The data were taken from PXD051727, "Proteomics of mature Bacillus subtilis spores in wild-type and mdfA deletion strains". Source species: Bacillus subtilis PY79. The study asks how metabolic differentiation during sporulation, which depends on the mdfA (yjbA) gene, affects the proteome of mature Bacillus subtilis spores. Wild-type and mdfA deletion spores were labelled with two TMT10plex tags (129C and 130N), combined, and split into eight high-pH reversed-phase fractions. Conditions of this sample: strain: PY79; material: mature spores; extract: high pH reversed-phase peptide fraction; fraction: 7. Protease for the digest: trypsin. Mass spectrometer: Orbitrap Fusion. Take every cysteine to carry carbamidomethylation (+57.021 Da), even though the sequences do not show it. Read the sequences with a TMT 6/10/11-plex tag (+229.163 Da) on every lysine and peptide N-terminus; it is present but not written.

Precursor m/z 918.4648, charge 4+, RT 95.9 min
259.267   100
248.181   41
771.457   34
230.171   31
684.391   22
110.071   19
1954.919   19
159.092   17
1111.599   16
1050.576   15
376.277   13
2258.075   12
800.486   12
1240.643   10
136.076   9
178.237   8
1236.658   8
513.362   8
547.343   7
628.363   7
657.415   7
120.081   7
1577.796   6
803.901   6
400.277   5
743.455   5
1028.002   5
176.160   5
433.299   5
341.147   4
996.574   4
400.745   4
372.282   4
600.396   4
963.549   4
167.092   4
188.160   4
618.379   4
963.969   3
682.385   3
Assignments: {"376.28": "y1 +K", "547.34": "y3 +GN", "618.38": "y4 +A", "400.28": "b2 +GI", "513.36": "b3 +L", "600.40": "b4 +S", "657.42": "b5 +G", "771.46": "b6 +N", "996.57": "b8 +PQ", "1111.60": "b9 +D", "1240.64": "b10 +E", "1954.92": "b16", "2258.08": "b19 +VFG", "800.49": "y6-CH4SO", "963.55": "y7-CH4SO", "1050.58": "y8-CH4SO", "1236.66": "y9-CH4SO", "372.28": "a2", "341.15": "internal PQD", "110.07": "Imm-H", "120.08": "Imm-F", "136.08": "Imm-Y", "159.09": "Imm-W", "230.17": "intact tag"}
Peptide matches:
- GILSGNPQDEPMHYGEVFGLWSYVM[+15.9949]AGNK - 0.85
- anything else - 0.15
Calculated monoisotopic mass: 3669.8002 Da
Precursor error: +8.1 ppm
Share of listed intensity explained: 54%
Bonds covered: 13 of 28
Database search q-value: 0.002
Organism: Bacillus subtilis